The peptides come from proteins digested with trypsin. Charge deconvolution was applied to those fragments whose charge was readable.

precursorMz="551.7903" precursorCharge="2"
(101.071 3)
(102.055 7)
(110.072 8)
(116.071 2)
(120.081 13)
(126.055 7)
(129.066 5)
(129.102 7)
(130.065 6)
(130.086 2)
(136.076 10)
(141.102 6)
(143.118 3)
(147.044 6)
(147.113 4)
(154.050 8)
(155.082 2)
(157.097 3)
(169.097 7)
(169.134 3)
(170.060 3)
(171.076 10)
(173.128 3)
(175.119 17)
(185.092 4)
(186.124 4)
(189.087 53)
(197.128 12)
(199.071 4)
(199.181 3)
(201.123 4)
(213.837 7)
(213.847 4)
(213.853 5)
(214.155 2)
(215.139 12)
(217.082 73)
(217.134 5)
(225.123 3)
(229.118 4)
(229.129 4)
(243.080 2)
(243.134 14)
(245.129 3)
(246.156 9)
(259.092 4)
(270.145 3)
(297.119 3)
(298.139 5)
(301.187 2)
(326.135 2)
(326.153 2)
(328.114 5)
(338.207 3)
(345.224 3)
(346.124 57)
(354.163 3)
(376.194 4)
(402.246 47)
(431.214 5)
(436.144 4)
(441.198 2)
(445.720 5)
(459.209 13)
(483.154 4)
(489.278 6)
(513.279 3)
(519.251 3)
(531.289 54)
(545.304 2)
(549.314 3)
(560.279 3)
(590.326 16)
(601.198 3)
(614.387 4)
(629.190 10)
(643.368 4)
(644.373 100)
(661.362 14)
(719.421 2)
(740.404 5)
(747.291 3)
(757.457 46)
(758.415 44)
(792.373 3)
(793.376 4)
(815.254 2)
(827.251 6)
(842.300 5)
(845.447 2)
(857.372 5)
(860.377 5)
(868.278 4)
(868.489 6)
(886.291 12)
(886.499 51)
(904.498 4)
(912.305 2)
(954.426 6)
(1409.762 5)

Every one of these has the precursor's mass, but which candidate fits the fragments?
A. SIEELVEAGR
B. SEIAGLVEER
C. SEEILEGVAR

The answer is SEEILEGVAR, option C. Matched b and y ions: 5 for A, 3 for B and 11 for C.

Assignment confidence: 0.99
Matched peaks: 102.055 -> imm E, 129.102 -> GV-CO internal, 157.097 -> GV internal, 175.119 -> y1, 189.087 -> a2, 199.071 -> b2-H2O, 215.139 -> EI-CO internal, 217.082 -> b2, 225.123 -> EI-H2O internal, 229.129 -> y2-NH3, 243.134 -> EI internal, 246.156 -> y2, 259.092 -> EE internal, 328.114 -> b3-H2O, 345.224 -> y3, 346.124 -> b3, 402.246 -> y4, 431.214 -> a4, 441.198 -> b4-H2O, 459.209 -> b4, 513.279 -> y5-H2O, 531.289 -> y5, 644.373 -> y6, 757.457 -> y7, 868.489 -> y8-H2O, 886.499 -> y8